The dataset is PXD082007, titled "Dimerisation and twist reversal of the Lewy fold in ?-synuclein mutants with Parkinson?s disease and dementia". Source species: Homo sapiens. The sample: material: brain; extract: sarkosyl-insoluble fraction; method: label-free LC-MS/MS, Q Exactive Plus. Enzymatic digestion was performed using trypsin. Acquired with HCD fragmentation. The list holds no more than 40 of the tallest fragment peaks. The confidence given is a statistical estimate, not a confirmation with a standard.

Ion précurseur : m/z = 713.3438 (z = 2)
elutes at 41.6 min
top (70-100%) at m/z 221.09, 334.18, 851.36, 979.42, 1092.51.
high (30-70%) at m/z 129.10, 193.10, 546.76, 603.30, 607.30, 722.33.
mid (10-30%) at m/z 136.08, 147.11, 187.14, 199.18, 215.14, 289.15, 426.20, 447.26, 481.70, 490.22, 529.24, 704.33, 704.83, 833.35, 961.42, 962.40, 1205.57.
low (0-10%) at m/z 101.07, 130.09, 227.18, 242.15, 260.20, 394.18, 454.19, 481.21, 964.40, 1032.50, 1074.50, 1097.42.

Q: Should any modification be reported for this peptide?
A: Affirmative: carbamidomethylation on C11.

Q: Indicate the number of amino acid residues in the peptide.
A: Peptide length = 12 residues.

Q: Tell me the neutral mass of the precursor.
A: Subtract 1.00728 from the m/z and multiply the result by 2: 1424.673 Da.

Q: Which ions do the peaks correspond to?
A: {"y1": 147.11, "y3": 394.18, "y5": 607.30, "y6": 722.33, "y7": 851.36, "y8": 979.42, "y8 2+": 490.22, "y9": 1092.51, "y9 2+": 546.76, "y10 2+": 603.30, "b2": 221.09, "b3": 334.18, "b4": 447.26, "b9": 1032.50, "y1-H2O": 129.10, "y1-NH3": 130.09, "y7-H2O": 833.35, "y8-H2O": 961.42, "y8-NH3": 962.40, "y8-H2O 2+": 481.21, "y8-NH3 2+": 481.70, "y9-H2O": 1074.50, "a2": 193.10, "prec-H2O 2+": 704.33, "prec-NH3 2+": 704.83, "internal IL-CO": 199.18, "internal IL": 227.18, "internal LQ": 242.15, "imm Q": 101.07, "imm Y": 136.08}

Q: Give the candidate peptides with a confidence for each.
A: GYILQEDGRSC[+57.0215]K (99%)

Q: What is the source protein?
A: Fibrillin-1 (FBN1, P35555), residues 2473 to 2484.